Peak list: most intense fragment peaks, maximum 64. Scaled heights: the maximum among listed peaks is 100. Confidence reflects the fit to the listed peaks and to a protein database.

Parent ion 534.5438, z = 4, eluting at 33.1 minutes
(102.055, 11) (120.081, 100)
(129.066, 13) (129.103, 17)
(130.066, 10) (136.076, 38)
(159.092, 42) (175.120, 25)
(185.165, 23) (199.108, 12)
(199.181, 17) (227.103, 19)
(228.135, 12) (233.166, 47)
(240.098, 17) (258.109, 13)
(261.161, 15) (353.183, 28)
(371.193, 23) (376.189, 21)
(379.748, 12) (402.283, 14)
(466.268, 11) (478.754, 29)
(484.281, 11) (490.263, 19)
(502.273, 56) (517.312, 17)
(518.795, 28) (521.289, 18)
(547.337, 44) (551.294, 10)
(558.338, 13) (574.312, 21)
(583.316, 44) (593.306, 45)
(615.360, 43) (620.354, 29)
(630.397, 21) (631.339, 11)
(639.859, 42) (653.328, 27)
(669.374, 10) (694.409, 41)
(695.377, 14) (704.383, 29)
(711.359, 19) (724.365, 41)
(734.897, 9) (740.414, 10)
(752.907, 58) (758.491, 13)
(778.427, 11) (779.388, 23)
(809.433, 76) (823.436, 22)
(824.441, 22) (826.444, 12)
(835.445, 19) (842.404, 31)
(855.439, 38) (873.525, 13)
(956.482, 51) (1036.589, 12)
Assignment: EQLIFPEIEYDKIDKVR - 0.99
Mods: none; Elemental formula: C98H155N23O30; Calculated monoisotopic mass: 2134.1310 Da; Explained intensity: 49%; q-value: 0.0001; Protein: Large ribosomal subunit protein uL5 (rplE, A0A1M6G908); Stretches of unproven order: K15-V16
Peaks accounted for: 102.055 a(1) | 120.081 F immonium | 136.076 Y immonium | 175.120 y(1) | 199.108 internal PE-CO | 227.103 internal PE | 233.166 internal IF-CO | 240.098 b(2)-H2O | 258.109 b(2) | 261.161 internal IF | 353.183 b(3)-H2O | 371.193 b(3) | 379.748 y(6)^2+ | 402.283 y(3) | 466.268 b(4)-H2O | 484.281 b(4) | 502.273 y(12)^3+ | 517.312 y(4) | 518.795 y(8)^2+ | 551.294 y(13)^3+ | 574.312 y(9)-H2O^2+ | 583.316 y(9)^2+ | 630.397 y(5) | 631.339 b(5) | 639.859 y(10)^2+ | 669.374 y(16)^3+ | 695.377 y(11)-H2O^2+ | 704.383 y(11)^2+ | 752.907 y(12)^2+ | 758.491 y(6) | 826.444 y(13)^2+ | 873.525 y(7) | 1036.589 y(8)
Apparently also in the isolation window: HGGIVGVFGYGGGVIGR (3+), giving 521.289 b(6) | 558.338 y(6) | 615.360 y(7) | 620.354 b(7) | 778.427 y(8) | 824.441 b(9) | 835.445 y(9)

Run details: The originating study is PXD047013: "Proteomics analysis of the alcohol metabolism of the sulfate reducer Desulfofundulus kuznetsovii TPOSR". organism=Desulfofundulus sp. TPOSR. Sample details: strain: TPOSR (DSM 110707); genome: GCF_011393055.1; material: cells; treatment: lactate (20 mM) as electron donor; time: mid-exponential phase. Peptides were generated by digestion with trypsin. The peptide ions were fragmented by HCD; the mass spectrometer was Orbitrap Exploris 480.